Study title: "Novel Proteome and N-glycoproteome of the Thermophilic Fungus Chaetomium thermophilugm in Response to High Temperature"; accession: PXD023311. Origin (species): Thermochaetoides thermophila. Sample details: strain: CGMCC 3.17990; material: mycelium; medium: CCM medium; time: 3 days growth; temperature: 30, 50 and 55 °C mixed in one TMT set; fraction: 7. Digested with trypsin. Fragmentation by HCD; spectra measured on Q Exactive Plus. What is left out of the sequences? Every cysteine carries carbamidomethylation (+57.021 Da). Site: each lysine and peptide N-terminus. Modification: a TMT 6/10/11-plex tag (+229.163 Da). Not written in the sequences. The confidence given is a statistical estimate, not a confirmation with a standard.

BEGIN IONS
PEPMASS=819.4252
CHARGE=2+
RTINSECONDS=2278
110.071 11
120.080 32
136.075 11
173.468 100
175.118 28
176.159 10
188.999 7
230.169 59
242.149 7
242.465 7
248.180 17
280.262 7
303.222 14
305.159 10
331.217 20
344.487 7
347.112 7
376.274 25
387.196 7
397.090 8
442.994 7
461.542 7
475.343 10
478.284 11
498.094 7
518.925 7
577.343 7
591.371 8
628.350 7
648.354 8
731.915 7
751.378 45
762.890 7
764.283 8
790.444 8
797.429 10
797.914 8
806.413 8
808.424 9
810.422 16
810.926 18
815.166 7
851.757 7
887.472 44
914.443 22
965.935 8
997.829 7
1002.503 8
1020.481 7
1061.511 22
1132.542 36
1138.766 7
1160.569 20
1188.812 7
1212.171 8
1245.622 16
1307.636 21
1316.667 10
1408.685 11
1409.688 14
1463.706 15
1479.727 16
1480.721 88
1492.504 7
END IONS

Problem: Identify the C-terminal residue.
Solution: Arginine, R.

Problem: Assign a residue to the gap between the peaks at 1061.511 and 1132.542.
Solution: For a gap of 71.031, the match is alanine (A), with residue mass 71.037.

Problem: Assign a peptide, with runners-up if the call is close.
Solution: TFGTDYFAIAFR (confident)

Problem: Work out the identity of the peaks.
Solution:
ion	m/z
imm(F)	120.080
imm(Y)	136.075
y1	175.118
tag ion	230.169
a1	303.222
y2-NH3	305.159
b1	331.217
b2	478.284
y5	577.343
b5	751.378
precursor-H2O(2+)	810.422
precursor-H2O(2+)+i	810.926
y7	887.472
b6	914.443
y8	1002.503
b7	1061.511
b8	1132.542
y10	1160.569
b9	1245.622
y11	1307.636
b10	1316.667

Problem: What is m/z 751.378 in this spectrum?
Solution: m/z 751.378 is b5: the first 5 residues (TFGTD), charge 1+.

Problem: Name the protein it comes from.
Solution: Beta-xylanase (CTHT_0050050, G0SBF1, Chaetomium thermophilum), residues 166 to 177.

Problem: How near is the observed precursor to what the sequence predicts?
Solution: Error in ppm: -5.7 (calculated m/z 819.4299).